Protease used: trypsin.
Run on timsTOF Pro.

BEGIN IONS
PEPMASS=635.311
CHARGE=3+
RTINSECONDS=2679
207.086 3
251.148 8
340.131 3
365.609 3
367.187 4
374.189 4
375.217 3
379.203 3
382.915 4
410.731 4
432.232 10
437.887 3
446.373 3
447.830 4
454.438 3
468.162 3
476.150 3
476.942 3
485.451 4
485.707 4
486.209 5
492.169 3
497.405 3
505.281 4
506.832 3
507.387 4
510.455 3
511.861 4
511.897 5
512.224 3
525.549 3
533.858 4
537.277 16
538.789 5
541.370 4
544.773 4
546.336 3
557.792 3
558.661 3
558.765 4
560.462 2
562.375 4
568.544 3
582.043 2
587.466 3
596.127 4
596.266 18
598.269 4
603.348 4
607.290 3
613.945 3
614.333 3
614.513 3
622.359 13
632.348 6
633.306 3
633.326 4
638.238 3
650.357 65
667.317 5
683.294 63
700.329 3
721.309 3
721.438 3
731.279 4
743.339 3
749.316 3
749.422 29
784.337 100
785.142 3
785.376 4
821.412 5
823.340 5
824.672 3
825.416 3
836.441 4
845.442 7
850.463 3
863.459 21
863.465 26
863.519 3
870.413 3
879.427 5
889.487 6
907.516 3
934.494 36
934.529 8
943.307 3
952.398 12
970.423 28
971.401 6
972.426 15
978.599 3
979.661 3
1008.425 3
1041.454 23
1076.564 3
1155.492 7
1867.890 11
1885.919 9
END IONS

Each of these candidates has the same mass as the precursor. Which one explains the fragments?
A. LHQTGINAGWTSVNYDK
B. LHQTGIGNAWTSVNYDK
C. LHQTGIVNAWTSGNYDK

Choice C (LHQTGIVNAWTSGNYDK). Matched b and y ions stand at 5 for A, 6 for B and 16 for C.

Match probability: 99%
Identified fragments: 784.337 y7; 650.357 b6; 683.294 y6; 934.494 b9; 749.422 b7; 970.423 y8; 863.465 b8; 1041.454 y9; 596.266 y5; 537.277 b5; 622.359 a6; 952.398 y8-H2O; 432.232 b8++; 251.148 b2; 845.442 b8-H2O; 1155.492 y10; 632.348 b6-H2O; 879.427 b16++; 633.326 b6-NH3; 485.707 y8++; 870.413 b16-H2O++; 512.224 y9-H2O++; 375.217 b7++; 379.203 b3